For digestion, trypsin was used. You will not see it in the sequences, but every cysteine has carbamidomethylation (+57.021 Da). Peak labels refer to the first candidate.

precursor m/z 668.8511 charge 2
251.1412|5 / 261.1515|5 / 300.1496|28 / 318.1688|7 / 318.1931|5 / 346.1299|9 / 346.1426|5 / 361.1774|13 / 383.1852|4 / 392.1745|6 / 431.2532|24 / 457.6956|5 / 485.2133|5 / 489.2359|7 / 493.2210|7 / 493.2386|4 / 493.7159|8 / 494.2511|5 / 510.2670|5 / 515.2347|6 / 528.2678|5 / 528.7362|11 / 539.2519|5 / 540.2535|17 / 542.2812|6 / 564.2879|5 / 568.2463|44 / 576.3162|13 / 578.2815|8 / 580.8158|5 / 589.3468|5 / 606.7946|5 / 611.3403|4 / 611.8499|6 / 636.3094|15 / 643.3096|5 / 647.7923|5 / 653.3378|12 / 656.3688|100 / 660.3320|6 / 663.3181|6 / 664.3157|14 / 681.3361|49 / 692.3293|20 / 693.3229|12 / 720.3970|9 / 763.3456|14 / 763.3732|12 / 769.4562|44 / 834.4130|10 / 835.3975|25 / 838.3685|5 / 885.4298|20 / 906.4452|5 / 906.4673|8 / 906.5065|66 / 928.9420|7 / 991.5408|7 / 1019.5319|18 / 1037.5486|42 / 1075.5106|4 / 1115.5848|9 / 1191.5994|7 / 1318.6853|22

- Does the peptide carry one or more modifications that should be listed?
  No reportable modification.

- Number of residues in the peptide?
  The peptide is 12 residues long.

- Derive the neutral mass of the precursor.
  Taking the proton mass 1.00728 off the m/z and then multiplying by 2 gives 1335.688 Da.

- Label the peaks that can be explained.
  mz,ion
261.1515,y2
300.1496,b3
318.1688,y3
431.2532,y4
510.2670,b9++
540.2535,a5
542.2812,y5-NH3
568.2463,b5
611.3403,y11++
653.3378,a6
656.3688,y6
660.3320,p-NH3++
663.3181,b6-H2O
681.3361,b6
769.4562,y7
906.4452,b8
906.5065,y8
1019.5319,b9
1037.5486,y9

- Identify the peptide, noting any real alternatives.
  1. DAIMHLPQLGNK, 0.99

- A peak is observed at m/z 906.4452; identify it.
  Ion b8 is the peak at m/z 906.4452: the first 8 residues (DAIMHLPQ), charge 1+.

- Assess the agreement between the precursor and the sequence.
  The mass error is -6.9 ppm, as the calculated m/z is 668.8557.